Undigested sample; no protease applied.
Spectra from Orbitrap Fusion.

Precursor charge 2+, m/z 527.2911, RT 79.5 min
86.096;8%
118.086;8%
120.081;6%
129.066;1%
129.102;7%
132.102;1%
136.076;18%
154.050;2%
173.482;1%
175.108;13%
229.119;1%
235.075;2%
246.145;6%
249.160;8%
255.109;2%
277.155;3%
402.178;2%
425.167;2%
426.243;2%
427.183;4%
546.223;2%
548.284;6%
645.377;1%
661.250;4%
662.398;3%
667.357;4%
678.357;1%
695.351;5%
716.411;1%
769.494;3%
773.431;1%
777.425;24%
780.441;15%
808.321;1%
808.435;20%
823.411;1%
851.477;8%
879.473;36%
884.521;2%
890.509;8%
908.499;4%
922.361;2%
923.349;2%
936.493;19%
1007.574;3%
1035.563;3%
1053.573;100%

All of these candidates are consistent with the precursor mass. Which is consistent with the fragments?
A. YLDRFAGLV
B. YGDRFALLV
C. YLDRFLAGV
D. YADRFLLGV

Choice C (YLDRFLAGV). The counts of b and y ions that match are 9 for A, 4 for B, 12 for C and 5 for D.

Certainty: 0.99
Assigned peaks:
m/z 118.086: y1
m/z 175.108: y2
m/z 246.145: y3
m/z 662.398: y6
m/z 777.425: y7
m/z 890.509: y8
m/z 277.155: b2
m/z 548.284: b4
m/z 695.351: b5
m/z 808.435: b6
m/z 879.473: b7
m/z 936.493: b8
m/z 645.377: y6-NH3
m/z 249.160: a2
m/z 667.357: a5
m/z 780.441: a6
m/z 851.477: a7
m/z 908.499: a8
m/z 1053.573: parent
m/z 129.066: int AG
m/z 229.119: int LD
m/z 86.096: imm. L/I
m/z 120.081: imm. F
m/z 136.076: imm. Y
Likely also present: SM(ox)PDVDFNL, charge 2, m/z 527.23; its peaks: y1 132.102, b2 235.075, b5 546.223, b6 661.250, b7 808.321, b8 922.361